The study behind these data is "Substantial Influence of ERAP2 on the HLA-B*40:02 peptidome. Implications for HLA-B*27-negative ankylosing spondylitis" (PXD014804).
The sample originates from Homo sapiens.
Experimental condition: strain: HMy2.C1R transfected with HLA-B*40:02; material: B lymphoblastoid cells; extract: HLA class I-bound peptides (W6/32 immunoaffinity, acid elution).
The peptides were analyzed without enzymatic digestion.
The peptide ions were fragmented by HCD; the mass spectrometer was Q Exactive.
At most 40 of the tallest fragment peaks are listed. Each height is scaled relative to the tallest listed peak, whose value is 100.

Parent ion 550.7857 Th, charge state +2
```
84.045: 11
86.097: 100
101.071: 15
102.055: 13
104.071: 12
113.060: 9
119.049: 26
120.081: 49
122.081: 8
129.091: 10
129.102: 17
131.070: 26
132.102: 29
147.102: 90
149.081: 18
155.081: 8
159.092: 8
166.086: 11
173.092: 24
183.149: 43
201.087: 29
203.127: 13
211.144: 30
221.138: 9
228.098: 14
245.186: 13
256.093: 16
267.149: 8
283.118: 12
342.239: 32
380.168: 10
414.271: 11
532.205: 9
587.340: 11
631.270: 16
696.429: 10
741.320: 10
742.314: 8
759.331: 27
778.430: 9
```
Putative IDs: {"WEDTVQPLL": "99%"}
Mods: none
Precursor mass error: +1.7 ppm
Matched intensity: 34%
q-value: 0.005
Protein match: Condensin-2 complex subunit H2 (NCAPH2, Q6IBW4)
Observed mass: 1099.557 Da
Stretches of unproven order: W1-T4
Peak labels: 132.102 -> y_1; 245.186 -> y_2; 342.239 -> y_3; 532.205 -> b_4; 631.270 -> b_5; 759.331 -> b_6; 741.320 -> b_6-H2O; 84.045 -> Imm-E-H2O; 86.097 -> Imm-L/I; 101.071 -> Imm-Q; 102.055 -> Imm-E; 159.092 -> Imm-W